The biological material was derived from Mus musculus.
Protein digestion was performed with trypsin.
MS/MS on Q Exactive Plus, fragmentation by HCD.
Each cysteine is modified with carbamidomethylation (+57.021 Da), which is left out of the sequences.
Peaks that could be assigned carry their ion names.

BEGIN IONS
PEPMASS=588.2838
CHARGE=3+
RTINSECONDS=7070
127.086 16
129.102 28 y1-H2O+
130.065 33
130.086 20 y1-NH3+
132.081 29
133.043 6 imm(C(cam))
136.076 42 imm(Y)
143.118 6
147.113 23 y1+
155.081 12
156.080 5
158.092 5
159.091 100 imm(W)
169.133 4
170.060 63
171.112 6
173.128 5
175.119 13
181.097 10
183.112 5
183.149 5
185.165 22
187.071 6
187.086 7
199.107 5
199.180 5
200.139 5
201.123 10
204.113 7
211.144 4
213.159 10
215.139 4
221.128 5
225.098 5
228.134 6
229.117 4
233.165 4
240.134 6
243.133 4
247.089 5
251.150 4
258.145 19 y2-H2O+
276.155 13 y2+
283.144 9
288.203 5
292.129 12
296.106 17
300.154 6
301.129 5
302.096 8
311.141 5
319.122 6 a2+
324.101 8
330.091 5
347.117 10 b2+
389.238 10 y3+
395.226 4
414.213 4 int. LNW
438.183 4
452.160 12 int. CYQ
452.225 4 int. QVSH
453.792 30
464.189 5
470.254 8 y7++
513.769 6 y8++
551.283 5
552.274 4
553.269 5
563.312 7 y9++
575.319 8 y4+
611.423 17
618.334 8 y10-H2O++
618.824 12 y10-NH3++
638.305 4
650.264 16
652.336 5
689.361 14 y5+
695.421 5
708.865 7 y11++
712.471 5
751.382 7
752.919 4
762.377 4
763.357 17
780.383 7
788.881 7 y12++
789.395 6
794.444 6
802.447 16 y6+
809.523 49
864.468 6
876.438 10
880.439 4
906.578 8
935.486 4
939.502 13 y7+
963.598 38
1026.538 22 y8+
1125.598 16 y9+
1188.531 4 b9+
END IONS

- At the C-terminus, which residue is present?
  It is lysine (K).

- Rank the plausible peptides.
  WCYQVSHLNWLEK
Confidence: near certain, 99%

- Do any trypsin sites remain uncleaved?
  No missed sites.

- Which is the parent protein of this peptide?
  Regulator of microtubule dynamics protein 3 (Rmdn3, Q3UJU9), residues 373 to 385.

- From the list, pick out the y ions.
  y1, y2, y3, y4, y5, y6, y7, y8, y9, y11 and y12.

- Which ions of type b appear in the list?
  b2 and b9.